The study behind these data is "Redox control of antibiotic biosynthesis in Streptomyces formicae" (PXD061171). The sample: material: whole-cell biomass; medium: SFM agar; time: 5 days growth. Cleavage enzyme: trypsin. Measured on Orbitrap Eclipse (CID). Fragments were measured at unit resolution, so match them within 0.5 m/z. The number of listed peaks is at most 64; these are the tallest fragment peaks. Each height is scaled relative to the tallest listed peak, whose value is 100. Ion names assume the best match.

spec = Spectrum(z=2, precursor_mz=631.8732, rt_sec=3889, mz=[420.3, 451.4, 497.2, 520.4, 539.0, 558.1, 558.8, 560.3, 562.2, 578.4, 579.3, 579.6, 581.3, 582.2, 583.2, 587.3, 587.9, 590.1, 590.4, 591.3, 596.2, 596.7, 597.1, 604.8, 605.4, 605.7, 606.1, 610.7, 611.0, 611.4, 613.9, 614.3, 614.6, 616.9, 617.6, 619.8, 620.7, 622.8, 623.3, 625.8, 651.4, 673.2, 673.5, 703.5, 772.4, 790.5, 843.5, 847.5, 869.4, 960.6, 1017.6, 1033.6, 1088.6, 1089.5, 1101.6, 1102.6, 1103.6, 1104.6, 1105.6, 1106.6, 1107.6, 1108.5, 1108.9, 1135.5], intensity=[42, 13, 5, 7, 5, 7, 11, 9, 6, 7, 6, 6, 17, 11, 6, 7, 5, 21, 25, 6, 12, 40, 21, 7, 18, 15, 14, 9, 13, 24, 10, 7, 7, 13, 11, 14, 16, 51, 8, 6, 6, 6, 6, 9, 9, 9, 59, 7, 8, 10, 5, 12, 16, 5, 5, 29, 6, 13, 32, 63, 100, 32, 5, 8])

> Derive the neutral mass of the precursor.
Multiplying (m/z − 1.00728) by 2 gives a neutral mass of 1261.732 Da.

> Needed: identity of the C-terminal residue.
R (arginine).

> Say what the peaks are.
b1 = 420.3; y6 = 560.3; b3 = 590.4; b3 M+1 = 591.3; prec-H2O^2 = 622.8; y7 = 673.5; b4 = 703.5; y8 or b5-H2O = 772.4; b5 = 790.5; y9 = 843.5; b6 = 847.5; b7 = 960.6; b8 = 1017.6; b9 = 1088.6; b9 M+1 = 1089.5

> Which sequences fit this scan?
(tmtpro)-DAVLSGLGAR 0.99

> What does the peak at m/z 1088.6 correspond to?
At m/z 1088.6 the ion is b9, which denotes the first 9 residues (DAVLSGLGA), charge 1+.

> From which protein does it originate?
Flavin reductase (KY5_4774c, A0A291QDU5), residues 65 to 74.